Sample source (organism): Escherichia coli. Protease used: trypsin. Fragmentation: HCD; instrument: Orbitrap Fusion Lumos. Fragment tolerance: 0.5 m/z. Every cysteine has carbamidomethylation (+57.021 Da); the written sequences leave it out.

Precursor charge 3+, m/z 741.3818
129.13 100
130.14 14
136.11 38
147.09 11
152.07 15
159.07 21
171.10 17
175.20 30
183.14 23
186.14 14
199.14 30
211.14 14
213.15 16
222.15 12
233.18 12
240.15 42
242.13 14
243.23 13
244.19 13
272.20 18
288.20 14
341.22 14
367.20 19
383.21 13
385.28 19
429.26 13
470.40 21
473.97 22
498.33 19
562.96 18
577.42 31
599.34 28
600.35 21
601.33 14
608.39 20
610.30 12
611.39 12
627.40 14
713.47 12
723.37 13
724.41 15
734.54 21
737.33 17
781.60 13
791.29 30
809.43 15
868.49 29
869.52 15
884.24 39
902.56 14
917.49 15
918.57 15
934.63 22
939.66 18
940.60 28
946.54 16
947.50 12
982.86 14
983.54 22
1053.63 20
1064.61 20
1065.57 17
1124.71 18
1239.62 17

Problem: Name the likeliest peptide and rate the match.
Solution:
  EKPTWLEVDAGKMEGTFKR (0.99)

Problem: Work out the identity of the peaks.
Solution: y1 175.20, y5 608.39, y7 868.49, y9 1053.63, y10 1124.71, y10^2+ 562.96, y11 1239.62, y14^2+ 791.29, y15^2+ 884.24, y16^2+ 934.63, b8 983.54, b2-H2O 240.15, y13^2+ or b13-H2O^2+ 734.54, Imm-W 159.07, y7 isotope 869.52